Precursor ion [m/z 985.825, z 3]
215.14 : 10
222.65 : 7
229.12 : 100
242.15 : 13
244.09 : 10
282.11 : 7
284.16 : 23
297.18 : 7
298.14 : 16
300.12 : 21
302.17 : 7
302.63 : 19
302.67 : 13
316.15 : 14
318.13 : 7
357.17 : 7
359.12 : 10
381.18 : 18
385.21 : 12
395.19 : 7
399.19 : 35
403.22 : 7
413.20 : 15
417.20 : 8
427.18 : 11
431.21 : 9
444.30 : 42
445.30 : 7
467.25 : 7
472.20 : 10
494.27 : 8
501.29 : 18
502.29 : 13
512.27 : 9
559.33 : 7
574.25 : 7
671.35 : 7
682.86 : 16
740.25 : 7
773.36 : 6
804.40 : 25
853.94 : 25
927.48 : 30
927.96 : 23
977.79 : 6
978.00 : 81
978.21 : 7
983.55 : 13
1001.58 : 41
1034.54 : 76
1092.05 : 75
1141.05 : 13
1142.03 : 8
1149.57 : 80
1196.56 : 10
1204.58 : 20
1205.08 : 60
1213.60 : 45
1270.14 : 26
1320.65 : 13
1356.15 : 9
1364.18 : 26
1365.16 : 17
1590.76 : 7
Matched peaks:
- 444.30: y3
- 222.65: y3 2+
- 559.33: y4
- 1001.58: y8
- 501.29: y8 2+
- 682.86: y11 2+
- 804.40: y13 2+
- 853.94: y14 2+
- 927.48: y15 2+
- 978.00: y16 2+
- 1034.54: y17 2+
- 1092.05: y18 2+
- 1149.57: y19 2+
- 1213.60: y20 2+
- 1270.14: y21 2+
- 1320.65: y22 2+
- 1364.18: y23 2+
- 229.12: b2
- 316.15: b3
- 417.20: b4
- 773.36: b7
- 671.35: y5-NH3
- 983.55: y8-H2O
- 1590.76: y13-NH3
- 1141.05: y19-NH3 2+
- 1204.58: y20-H2O 2+
- 1205.08: y20-NH3 2+
- 298.14: b3-H2O
- 399.19: b4-H2O
- 512.27: b5-H2O
- 215.14: int TL
- 242.15: int LQ
- 244.09: int QD
- 284.16: int STL-H2O
- 300.12: int EST-H2O
- 302.17: int STL
- 318.13: int EST
- 357.17: int LQD
- 359.12: int QDD
- 431.21: int ESTL
- 472.20: int LQDD
ID: VESTLQDDITFVNETFDTLVEDLRR
Match confidence: 0.99
PTMs: none
Monoisotopic mass: 2954.4509 Da
Organism: Echinococcus multilocularis
Measured neutral mass: 2954.453 Da
Residues whose order the peaks leave open: V1-E2, N13-E14, T15-D17, T18-E21, L23-R25

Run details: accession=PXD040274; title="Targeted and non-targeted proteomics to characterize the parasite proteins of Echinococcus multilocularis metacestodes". Sampled organism(s): Echinococcus multilocularis. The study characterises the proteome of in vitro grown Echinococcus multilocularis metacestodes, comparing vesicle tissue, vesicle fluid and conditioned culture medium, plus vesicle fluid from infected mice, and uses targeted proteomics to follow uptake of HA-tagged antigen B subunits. Conditions of this sample: material: metacestode vesicle tissue; method: nanoLC C18, Q Exactive, data-dependent label-free. Digested with trypsin. Peptides were fragmented with HCD.